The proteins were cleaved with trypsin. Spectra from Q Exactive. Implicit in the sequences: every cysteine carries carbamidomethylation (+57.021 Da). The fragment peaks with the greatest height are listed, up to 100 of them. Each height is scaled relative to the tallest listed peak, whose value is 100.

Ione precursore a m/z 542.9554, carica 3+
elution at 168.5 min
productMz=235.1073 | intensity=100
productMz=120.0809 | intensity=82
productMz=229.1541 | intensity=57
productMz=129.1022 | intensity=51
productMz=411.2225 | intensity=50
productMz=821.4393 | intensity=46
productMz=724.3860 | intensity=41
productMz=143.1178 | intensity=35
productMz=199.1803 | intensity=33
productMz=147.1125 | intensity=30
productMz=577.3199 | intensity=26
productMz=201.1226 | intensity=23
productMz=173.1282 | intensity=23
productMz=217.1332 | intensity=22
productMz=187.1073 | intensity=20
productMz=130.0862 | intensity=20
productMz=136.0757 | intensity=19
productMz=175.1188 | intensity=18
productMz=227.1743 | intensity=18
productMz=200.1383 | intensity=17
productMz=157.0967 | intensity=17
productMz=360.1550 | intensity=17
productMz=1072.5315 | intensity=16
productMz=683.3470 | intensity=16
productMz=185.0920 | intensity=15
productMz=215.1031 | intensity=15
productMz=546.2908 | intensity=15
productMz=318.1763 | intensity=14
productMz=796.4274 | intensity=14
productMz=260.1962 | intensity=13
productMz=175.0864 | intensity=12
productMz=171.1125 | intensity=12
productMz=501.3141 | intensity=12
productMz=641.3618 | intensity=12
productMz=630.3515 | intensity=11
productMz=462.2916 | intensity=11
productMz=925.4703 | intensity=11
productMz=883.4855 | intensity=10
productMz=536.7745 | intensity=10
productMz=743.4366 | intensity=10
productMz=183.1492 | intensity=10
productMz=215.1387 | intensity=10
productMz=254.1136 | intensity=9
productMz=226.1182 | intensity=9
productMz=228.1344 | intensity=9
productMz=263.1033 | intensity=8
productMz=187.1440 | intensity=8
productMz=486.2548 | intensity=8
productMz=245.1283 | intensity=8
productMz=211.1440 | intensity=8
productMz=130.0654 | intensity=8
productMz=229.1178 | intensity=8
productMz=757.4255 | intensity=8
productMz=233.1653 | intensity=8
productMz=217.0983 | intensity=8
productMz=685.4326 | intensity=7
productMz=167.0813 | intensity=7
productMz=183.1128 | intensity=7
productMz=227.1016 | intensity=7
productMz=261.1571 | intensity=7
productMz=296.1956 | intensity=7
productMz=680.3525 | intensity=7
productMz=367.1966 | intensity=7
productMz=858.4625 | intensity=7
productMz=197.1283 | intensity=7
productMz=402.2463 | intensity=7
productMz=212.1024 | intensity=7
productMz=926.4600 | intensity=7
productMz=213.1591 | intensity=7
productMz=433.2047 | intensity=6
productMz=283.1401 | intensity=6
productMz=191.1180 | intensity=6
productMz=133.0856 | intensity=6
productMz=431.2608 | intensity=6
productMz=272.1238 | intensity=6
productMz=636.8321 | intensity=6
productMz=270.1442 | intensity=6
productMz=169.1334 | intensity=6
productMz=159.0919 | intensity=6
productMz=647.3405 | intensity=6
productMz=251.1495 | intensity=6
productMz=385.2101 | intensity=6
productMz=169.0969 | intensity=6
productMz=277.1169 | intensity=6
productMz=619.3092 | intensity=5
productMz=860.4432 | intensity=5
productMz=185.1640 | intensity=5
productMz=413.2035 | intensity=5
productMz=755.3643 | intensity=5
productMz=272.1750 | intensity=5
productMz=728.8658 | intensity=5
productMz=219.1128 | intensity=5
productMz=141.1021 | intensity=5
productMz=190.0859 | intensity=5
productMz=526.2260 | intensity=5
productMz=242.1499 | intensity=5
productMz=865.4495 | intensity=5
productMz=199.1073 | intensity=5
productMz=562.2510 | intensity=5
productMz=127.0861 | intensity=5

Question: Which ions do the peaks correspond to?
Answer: 120.0809 (immonium F); 129.1022 (y(1)-H2O); 130.0862 (y(1)-NH3); 143.1178 (a(2)); 147.1125 (y(1)); 171.1125 (b(2)); 254.1136 (internal-PSS-H2O); 261.1571 (y(2)); 272.1238 (internal-PSS); 318.1763 (y(3)); 385.2101 (internal-LPSS); 433.2047 (y(4)); 486.2548 (y(13)+++); 536.7745 (y(9)++); 546.2908 (y(5)); 636.8321 (y(11)++); 680.3525 (y(12)++); 683.3470 (y(6)); 728.8658 (y(13)++); 796.4274 (y(7)); 925.4703 (y(8)); 1072.5315 (y(9))

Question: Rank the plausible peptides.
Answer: GLPSSLFELHLDGNK
How sure: confident, 99%